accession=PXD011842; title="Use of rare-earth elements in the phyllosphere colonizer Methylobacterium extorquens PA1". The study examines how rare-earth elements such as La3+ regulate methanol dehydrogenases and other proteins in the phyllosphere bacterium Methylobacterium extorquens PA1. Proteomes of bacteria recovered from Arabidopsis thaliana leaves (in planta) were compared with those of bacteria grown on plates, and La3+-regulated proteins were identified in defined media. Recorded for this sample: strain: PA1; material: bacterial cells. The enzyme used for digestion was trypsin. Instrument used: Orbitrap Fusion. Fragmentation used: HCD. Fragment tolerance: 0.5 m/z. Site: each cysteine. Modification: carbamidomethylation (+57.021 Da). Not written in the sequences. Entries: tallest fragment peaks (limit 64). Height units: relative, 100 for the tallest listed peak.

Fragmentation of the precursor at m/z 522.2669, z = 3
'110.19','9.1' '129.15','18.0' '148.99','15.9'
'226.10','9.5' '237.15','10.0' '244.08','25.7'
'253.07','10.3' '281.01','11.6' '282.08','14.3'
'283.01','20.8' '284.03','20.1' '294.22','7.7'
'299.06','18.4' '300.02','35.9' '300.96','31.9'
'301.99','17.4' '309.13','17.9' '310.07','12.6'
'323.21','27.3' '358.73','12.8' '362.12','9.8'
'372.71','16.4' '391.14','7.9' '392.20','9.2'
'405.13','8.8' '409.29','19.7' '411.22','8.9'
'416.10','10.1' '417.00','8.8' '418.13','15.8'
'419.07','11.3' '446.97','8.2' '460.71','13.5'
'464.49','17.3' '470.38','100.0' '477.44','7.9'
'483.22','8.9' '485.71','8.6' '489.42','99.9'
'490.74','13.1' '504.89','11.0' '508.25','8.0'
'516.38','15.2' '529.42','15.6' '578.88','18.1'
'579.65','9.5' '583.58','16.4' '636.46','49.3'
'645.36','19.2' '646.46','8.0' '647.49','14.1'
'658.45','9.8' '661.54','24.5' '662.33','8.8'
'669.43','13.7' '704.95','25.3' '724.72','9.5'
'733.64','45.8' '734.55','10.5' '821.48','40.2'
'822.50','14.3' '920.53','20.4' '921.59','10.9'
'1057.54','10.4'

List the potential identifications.
VGHDVHVYEREPK, probability 99%

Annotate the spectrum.
m/z 110.19: imm H
m/z 129.15: a2+ or y1-H2O+
m/z 244.08: y2+
m/z 294.22: b3+
m/z 323.21: b6++
m/z 372.71: b7++
m/z 391.14: b4-H2O+
m/z 409.29: b4+
m/z 411.22: y6++
m/z 460.71: y7++
m/z 470.38: y11+++
m/z 489.42: y12+++
m/z 508.25: b5+
m/z 516.38: p-H2O+++
m/z 529.42: y4+ or y8++
m/z 578.88: y9++
m/z 636.46: y10++
m/z 645.36: b6+
m/z 646.46: b6+ isotope
m/z 658.45: y5+
m/z 661.54: b11++
m/z 704.95: y11++
m/z 733.64: y12++
m/z 821.48: y6+
m/z 822.50: y6+ isotope
m/z 920.53: y7+
m/z 921.59: y7+ isotope
m/z 1057.54: y8+

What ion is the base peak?
The annotation at m/z 470.38 is y11+++, which stands for the last 11 residues (HDVHVYEREPK), charge 3+.